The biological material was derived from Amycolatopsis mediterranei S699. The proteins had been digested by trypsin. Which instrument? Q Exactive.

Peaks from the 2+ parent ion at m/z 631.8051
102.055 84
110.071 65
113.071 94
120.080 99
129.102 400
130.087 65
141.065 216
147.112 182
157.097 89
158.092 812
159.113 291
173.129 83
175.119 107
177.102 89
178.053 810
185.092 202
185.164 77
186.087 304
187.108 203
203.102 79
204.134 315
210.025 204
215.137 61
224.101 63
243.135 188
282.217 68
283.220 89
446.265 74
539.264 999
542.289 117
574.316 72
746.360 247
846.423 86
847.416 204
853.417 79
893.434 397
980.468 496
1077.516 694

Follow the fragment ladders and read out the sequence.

The precursor has m/z 631.8051 and charge 2+, which gives a neutral mass of 1261.596 Da.

y ions in order from the C-terminus, measured from water plus a proton (19.018):
y1 147.112: +128.094 = K
y2 204.134: +57.022 = G
y4 446.265: +242.131 = a gap consistent with E + L/I, or K + N
y5 574.316: +128.051 = Q
y6 746.360: +172.044 = D(+57.02)
y7 893.434: +147.074 = F
y8 980.468: +87.034 = S
y9 1077.516: +97.048 = P
Final y -> MH+: 185.09 = a gap consistent with A + N, or G + Q

Partial sequence: {185.09}PSFD(+57.02)Q{242.131}GK.

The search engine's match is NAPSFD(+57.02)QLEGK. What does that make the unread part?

185.09: NA, 185.080 by calculation
242.131: LE, 242.127 by calculation
The whole peptide comes to 1261.594 Da, against 1261.596 measured.

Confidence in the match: 85%
Assigned peaks: 539.264 = y9^2, 158.092 = a2, 1077.516 = y9, 980.468 = y8, 129.102 = y1-H2O, 893.434 = y7, 204.134 = y2, 186.087 = b2, 746.360 = y6, 187.108 = y2-NH3, 185.092 = internal PS, 243.135 = internal LE, 147.112 = y1, 120.080 = imm(F), 157.097 = internal PS-CO, 102.055 = imm(E), 446.265 = y4, 574.316 = y5, 130.087 = y1-NH3, 215.137 = internal LE-CO